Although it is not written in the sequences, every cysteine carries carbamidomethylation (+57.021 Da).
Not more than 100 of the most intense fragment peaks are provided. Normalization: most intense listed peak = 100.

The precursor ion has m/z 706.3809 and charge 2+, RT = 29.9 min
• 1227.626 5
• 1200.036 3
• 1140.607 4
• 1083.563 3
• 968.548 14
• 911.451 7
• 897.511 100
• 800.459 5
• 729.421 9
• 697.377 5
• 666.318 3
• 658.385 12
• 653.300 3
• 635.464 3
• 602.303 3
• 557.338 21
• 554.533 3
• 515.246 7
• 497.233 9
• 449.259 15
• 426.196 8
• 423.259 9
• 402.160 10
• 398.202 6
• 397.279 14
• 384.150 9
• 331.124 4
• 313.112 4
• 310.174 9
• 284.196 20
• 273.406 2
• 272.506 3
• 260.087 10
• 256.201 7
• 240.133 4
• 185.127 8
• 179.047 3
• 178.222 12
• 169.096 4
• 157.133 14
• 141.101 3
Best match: ALSGDAPAATPLTAR
Reliability: 0.99
Modified residues: none | Chemical formula: C60H102N18O21 | Matched intensity: 65% | Protein match: Transcriptional regulator, LuxR family protein (MSMEG_5651, A0R3Z6) | Location: 208-222 | Neutral mass: 1410.747 Da | Order taken from the database: A1-L2, S3-D5, P11-R15
Assigned peaks: AP-CO internal 141.101 | a2 157.133 | AP internal 169.096 | b2 185.127 | APA internal 240.133 | SGD internal 260.087 | SGDA internal 331.124 | b5-H2O 426.196 | y9 2+ 449.259 | b6-H2O 497.233 | b6 515.246 | y5 557.338 | y6 658.385 | precursor-H2O 2+ 697.377 | y7 729.421 | y8 800.459 | y9 897.511 | y10 968.548 | y13 1227.626

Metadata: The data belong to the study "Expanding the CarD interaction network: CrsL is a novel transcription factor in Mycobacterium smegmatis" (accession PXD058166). Organism(s): Mycolicibacterium smegmatis. Recorded for this sample: material: cells; genotype: ApeB-FLAG; treatment: anhydrotetracycline induction; dose: 10 ng/mL anhydrotetracycline; time: stationary phase (24 h); medium: Middlebrook 7H9 with 0.2% glycerol and 0.05% Tween 80; extract: anti-FLAG immunoprecipitation eluate. enzyme=trypsin. The fragmentation method was HCD, and the measurements were made on Orbitrap Fusion Lumos.